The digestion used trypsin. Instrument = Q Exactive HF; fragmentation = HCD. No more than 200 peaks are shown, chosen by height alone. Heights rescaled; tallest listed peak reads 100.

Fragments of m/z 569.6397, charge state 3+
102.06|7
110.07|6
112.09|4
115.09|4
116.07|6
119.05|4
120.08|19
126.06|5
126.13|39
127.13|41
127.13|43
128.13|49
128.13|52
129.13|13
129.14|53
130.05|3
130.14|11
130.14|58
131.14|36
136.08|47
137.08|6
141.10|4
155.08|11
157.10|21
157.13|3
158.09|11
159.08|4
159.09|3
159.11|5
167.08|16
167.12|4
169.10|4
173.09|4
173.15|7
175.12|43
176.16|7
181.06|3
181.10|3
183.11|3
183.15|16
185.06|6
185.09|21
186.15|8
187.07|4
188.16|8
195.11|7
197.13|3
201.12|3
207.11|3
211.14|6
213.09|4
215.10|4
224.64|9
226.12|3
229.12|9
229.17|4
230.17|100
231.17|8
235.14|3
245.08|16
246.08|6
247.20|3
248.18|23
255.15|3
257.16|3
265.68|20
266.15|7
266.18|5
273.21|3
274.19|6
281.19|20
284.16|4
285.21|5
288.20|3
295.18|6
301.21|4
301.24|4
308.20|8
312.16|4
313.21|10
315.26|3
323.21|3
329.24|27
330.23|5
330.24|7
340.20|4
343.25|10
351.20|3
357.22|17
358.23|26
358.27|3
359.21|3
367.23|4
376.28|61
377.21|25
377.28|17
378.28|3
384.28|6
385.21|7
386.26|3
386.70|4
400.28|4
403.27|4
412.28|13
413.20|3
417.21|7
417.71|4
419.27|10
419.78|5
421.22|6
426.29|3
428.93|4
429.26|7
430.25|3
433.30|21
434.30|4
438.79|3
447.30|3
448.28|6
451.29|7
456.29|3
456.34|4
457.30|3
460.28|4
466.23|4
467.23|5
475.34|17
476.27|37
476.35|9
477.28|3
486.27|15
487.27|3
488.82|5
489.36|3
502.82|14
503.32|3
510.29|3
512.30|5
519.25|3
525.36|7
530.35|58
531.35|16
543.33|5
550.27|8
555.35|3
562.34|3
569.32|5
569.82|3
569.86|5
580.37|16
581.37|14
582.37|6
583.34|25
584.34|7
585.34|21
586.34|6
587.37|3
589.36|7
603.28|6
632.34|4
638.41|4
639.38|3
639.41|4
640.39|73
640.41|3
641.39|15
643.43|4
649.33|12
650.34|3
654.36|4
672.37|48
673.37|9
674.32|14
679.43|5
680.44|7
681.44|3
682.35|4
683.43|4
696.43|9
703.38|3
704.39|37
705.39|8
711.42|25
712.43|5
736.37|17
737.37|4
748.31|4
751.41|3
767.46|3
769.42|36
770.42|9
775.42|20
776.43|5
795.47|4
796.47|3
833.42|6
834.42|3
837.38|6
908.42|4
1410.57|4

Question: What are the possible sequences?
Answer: (tmt)-M(ox)VIDAVPSVEM(ox)VR (very strong)

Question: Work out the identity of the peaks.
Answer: {"102.06": "Imm-E", "112.09": "Imm-R-NH3", "126.13": "reporter", "127.13": "reporter", "127.13": "reporter", "128.13": "reporter", "128.13": "reporter", "129.13": "reporter", "129.14": "reporter", "130.14": "reporter", "130.14": "reporter", "131.14": "reporter", "158.09": "y1-NH3+", "175.12": "y1+", "230.17": "whole tag", "231.17": "whole tag iso1", "257.16": "y2-NH3+", "274.19": "y2+", "357.22": "y3-CH4SO+", "377.21": "b1+", "385.21": "y7-CH4SO++", "412.28": "b2-CH4SO+", "417.21": "y7++", "417.71": "y7++ iso1", "421.22": "y3+", "448.28": "a2+", "476.27": "b2+", "477.28": "b2+ iso1", "486.27": "y4-CH4SO+", "487.27": "y4-CH4SO+ iso1", "525.36": "b3-CH4SO+", "550.27": "y4+", "585.34": "y5-CH4SO+", "586.34": "y5-CH4SO+ iso1", "589.36": "b3+", "640.39": "b4-CH4SO+", "641.39": "b4-CH4SO+ iso1", "649.33": "y5+", "650.34": "y5+ iso1", "672.37": "y6-CH4SO+", "673.37": "y6-CH4SO+ iso1", "704.39": "b4+", "705.39": "b4+ iso1", "711.42": "b5-CH4SO+", "712.43": "b5-CH4SO+ iso1", "736.37": "y6+", "737.37": "y6+ iso1", "769.42": "y7-CH4SO+", "770.42": "y7-CH4SO+ iso1", "775.42": "b5+", "776.43": "b5+ iso1", "833.42": "y7+", "834.42": "y7+ iso1"}